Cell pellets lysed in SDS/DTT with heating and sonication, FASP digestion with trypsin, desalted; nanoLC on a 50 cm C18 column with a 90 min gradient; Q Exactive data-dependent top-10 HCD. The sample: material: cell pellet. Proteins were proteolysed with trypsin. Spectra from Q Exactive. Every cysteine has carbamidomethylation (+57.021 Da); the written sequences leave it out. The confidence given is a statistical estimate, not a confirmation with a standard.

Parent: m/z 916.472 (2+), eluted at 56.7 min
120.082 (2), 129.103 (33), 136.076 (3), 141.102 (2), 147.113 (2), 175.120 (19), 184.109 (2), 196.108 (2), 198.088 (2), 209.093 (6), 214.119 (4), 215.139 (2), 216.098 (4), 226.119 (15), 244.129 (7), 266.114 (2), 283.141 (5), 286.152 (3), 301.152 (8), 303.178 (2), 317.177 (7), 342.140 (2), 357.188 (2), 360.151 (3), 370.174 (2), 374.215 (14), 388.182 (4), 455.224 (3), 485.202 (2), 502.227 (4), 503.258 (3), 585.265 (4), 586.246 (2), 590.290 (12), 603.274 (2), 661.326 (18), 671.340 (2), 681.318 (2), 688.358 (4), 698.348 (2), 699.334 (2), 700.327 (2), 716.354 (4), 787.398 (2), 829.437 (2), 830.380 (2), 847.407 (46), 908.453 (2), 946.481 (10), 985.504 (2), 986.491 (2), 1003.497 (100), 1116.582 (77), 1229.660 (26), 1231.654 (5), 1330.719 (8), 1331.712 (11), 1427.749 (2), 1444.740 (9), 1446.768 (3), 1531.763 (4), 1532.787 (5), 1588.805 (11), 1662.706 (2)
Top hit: DKGSNTLLGVWASEAQR
ID confidence: 99%
Other possibilities: none close
Formula: C78H126N24O27
Matched intensity: 81%
Bond coverage: 15 of 16
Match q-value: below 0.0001
Order not shown by the fragments: D1-K2
Fragment ions: {"y1": 175.120, "NT-H2O internal": 198.088, "TL internal": 215.139, "NT internal": 216.098, "b2-H2O": 226.119, "b2": 244.129, "b3-H2O": 283.141, "y2-NH3": 286.152, "b3": 301.152, "y2": 303.178, "y3-NH3": 357.188, "GSNT internal": 360.151, "b4-H2O": 370.174, "y3": 374.215, "b4": 388.182, "b5-NH3": 485.202, "b5": 502.227, "y4": 503.258, "b6-H2O": 585.265, "b6-NH3": 586.246, "y5": 590.290, "b6": 603.274, "y6": 661.326, "b7-H2O": 698.348, "b7-NH3": 699.334, "b7": 716.354, "b8": 829.437, "y7-NH3": 830.380, "y7": 847.407, "y8": 946.481, "y9": 1003.497, "y10": 1116.582, "y11": 1229.660, "y12": 1330.719, "y12 isotope": 1331.712, "y13-NH3": 1427.749, "y13": 1444.740, "y15": 1588.805}